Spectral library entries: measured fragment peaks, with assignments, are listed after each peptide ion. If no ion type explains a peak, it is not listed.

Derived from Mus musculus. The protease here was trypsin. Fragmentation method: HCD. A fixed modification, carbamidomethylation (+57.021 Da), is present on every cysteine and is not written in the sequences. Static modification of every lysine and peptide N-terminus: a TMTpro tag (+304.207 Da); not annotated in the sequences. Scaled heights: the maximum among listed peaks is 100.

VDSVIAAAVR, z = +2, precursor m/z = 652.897
  158.0925; 10 <y1-NH3>
  175.1190; 55 <y1>
  257.1607; 11 <y2-NH3>
  274.1880; 4 <y2>
  305.2152; 10 <whole tag>
  328.1986; 7 <y3-NH3>
  345.2246; 6 <y3>
  376.2885; 13 <a1>
  399.2341; 4 <y4-NH3>
  404.2833; 24 <b1>
  416.2623; 8 <y4>
  487.2995; 8 <y5>
  519.3104; 36 <b2>
  600.3835; 8 <y6>
  606.3400; 11 <b3>
  643.8904; 11 <precursor-H2O^2+>
  677.4155; 5 <a4>
  687.4001; 4 <b4-H2O>
  699.4528; 5 <y7>
  705.4102; 44 <b4>
  786.4834; 100 <y8>
  818.4955; 20 <b5>
  884.4868; 4 <y9-NH3>
  889.5331; 19 <b6>
  901.5104; 44 <y9>
  960.5717; 16 <b7>
  1031.6033; 23 <b8>
Posterior probability: 99%